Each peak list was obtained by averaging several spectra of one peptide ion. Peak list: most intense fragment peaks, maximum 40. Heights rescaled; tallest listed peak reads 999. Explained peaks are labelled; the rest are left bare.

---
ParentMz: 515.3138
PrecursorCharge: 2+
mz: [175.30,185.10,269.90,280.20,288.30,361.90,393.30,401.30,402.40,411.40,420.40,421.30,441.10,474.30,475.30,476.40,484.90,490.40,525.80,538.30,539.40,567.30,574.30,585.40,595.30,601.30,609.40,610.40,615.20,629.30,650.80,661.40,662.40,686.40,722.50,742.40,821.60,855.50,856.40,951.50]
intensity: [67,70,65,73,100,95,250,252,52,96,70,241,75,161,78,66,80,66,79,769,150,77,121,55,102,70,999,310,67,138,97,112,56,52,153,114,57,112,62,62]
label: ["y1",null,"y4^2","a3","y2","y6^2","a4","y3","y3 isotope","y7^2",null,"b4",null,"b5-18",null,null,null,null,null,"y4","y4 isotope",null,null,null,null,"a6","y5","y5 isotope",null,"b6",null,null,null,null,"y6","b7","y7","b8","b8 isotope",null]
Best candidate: Q(pyro)PVIAHLIR
Estimated confidence: very high
Mods: cyclisation to pyroglutamate on Q1
Formula: C48H80N14O11
Protein match: Inner membrane protein YhjD (yhjD, P37642)

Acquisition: Source organism: Escherichia coli. Ions fragmented via CID. Fragment m/z values are accurate only to about 0.5.